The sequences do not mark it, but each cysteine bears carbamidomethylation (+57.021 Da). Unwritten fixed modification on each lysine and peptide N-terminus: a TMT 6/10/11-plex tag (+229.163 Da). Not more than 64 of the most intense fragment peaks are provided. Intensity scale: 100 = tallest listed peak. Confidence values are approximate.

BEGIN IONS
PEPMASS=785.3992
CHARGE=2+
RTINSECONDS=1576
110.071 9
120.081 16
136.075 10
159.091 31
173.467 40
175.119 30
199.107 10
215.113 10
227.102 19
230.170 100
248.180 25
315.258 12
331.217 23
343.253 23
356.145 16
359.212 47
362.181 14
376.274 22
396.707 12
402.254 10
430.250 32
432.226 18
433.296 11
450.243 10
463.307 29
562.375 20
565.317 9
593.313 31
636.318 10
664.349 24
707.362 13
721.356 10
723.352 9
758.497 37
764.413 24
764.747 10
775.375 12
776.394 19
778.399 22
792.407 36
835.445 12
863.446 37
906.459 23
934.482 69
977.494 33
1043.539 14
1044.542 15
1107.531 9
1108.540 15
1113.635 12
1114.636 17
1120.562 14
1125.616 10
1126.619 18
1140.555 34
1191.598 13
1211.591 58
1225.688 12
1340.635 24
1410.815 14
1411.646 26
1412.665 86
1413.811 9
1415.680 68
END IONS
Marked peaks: 175.119 -> y1 +R; 450.243 -> y4 +AFG; 636.318 -> y5 +W; 707.362 -> y6 +A; 778.399 -> y7 +A; 906.459 -> y8 +Q; 977.494 -> y9 +A; 1140.555 -> y10 +Y; 1211.591 -> y11 +A; 359.212 -> b1 +E; 430.250 -> b2 +A; 593.313 -> b3 +Y; 664.349 -> b4 +A; 792.407 -> b5 +Q; 863.446 -> b6 +A; 934.482 -> b7 +A; 1120.562 -> b8 +W; 1191.598 -> b9 +A; 215.113 -> y2-NH3; 362.181 -> y3-NH3; 775.375 -> b5-NH3; 331.217 -> a1; 402.254 -> a2; 565.317 -> a3; 764.413 -> a5; 835.445 -> a6; 776.394 -> prec-H2O 2+; 120.081 -> imm. F; 136.075 -> imm. Y; 159.091 -> imm. W; 230.170 -> intact tag
Suggested sequence: EAYAQAAWAFGR [99%]
Modifications: only the fixed ones; Molecular formula: C70[13C]4H105N18[15N]O19; Monoisotopic mass: 1568.7939 Da; Explained intensity: 55%; Protein: Endoplasmic reticulum-Golgi intermediate compartment protein (CTHT_0054620, G0SBS5); Residues: 166-177; Taxon: Chaetomium thermophilum; Order not fixed by the main ion series: F10-G11

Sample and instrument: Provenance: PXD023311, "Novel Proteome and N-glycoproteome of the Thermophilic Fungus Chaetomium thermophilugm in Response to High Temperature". Taxon: Thermochaetoides thermophila. Experimental condition: strain: CGMCC 3.17990; material: mycelium; medium: CCM medium; time: 3 days growth; temperature: 30, 50 and 55 °C mixed in one TMT set; fraction: 15. Proteins were proteolysed with trypsin. Mass spectrometer: Q Exactive Plus. Fragmentation method: HCD.